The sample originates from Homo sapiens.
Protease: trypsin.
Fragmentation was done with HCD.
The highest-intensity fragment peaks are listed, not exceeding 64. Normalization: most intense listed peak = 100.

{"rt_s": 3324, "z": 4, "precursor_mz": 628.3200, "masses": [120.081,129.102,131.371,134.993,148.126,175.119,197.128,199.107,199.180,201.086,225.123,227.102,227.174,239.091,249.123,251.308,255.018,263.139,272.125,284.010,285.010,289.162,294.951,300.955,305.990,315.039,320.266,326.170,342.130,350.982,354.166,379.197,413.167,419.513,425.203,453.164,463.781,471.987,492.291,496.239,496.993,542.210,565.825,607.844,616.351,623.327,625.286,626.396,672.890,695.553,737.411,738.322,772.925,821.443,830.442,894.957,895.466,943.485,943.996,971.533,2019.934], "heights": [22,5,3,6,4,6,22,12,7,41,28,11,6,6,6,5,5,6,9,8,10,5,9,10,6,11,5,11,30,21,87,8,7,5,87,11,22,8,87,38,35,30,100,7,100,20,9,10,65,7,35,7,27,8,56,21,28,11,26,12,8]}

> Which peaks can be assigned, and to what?
175.119  y1 +R
626.396  y5
463.781  y8²⁺ +SGR
492.291  y9²⁺ +G
565.825  y10²⁺ +F
616.351  y11²⁺ +T
672.890  y12²⁺ +L
737.411  y13²⁺ +E
772.925  y14²⁺ +A
830.442  y15²⁺ +D
894.957  y16²⁺ +E
943.485  y17²⁺ +P
225.123  b2 +[Gln->pyro-Glu]-QL
354.166  b3 +E
425.203  b4 +A
496.239  b5 +A
625.286  b6 +E
821.443  y15-H2O²⁺
197.128  a2
326.170  a3
199.107  internal-EP-CO
199.180  internal-LL-CO
201.086  internal-EA
227.102  internal-EP
227.174  internal-LL
249.123  internal-TF
272.125  internal-EAA
342.130  internal-PED
413.167  internal-PEDA
542.210  internal-PEDAE
120.081  immonium F
895.466  y16²⁺ 13C

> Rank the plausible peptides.
[Gln->pyro-Glu]-QLEAAEPEDAELTFGSGRPQLLR
Est. probability: 99%
Not ruled out: nothing close

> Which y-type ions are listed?
y1, y5, y8, y9, y10, y11, y12, y13, y14, y15, y16 and y17.